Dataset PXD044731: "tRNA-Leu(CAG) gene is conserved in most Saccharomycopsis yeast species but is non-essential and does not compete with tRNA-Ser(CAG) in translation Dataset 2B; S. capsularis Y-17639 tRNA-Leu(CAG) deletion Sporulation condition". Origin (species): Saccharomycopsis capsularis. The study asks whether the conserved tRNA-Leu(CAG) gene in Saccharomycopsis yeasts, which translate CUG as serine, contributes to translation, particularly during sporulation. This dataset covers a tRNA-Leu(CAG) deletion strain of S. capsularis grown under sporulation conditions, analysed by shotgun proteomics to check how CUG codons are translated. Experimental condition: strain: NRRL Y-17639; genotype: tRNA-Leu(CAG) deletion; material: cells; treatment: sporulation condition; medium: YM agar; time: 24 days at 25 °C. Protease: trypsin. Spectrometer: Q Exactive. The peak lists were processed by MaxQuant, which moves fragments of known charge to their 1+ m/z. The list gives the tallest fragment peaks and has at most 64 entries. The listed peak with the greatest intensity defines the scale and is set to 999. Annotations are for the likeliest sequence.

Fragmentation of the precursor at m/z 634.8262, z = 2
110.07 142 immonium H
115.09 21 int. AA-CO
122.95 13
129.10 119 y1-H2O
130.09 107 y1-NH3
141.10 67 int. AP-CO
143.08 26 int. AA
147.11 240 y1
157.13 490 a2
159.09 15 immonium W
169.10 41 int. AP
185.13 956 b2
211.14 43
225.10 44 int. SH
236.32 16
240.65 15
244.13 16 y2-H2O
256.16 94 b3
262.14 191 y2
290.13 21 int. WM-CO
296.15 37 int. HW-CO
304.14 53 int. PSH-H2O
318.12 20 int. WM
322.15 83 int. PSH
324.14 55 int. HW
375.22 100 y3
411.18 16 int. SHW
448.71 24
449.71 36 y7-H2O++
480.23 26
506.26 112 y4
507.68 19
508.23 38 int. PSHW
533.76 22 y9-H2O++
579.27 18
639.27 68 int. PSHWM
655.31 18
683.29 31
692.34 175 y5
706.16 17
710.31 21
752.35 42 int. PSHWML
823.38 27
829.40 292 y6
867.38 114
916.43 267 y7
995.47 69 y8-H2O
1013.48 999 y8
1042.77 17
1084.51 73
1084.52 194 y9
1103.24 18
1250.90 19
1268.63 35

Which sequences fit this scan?
1) LAAPSHWMLDK, secure, 99%

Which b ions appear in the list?
b2 and b3.

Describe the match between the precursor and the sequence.
We calculate m/z 634.8264, so the error is -0.4 ppm.